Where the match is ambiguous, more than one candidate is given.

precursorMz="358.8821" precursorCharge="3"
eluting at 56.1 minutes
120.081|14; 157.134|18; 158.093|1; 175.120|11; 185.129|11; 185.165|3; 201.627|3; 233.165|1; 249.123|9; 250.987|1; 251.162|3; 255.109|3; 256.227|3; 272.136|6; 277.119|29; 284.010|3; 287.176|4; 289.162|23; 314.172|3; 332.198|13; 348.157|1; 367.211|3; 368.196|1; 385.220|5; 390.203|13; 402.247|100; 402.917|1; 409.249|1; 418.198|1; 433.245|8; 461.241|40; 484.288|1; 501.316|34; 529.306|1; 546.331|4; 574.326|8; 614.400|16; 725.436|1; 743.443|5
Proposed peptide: AIFEIVLNR - 99%
Chemical formula: C50H83N13O13
Theoretical neutral mass: 1073.6233 Da
Taxon: Homo sapiens
Neutral mass: 1073.624 Da
Assigned peaks: 120.081 is imm(F); 157.134 is a2; 158.093 is y1-NH3; 175.120 is y1; 185.129 is b2; 201.627 is y3 2+; 249.123 is int FE-CO; 251.162 is y4 2+; 272.136 is y2-NH3; 277.119 is int FE; 289.162 is y2; 332.198 is b3; 385.220 is y3-NH3; 390.203 is int IFE; 402.247 is y3; 433.245 is a4; 461.241 is b4; 484.288 is y4-NH3; 501.316 is y4; 546.331 is a5; 574.326 is b5; 614.400 is y5; 725.436 is y6-H2O; 743.443 is y6

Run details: Organism: Homo sapiens. Proteins were digested with trypsin. Fragmentation technique: HCD.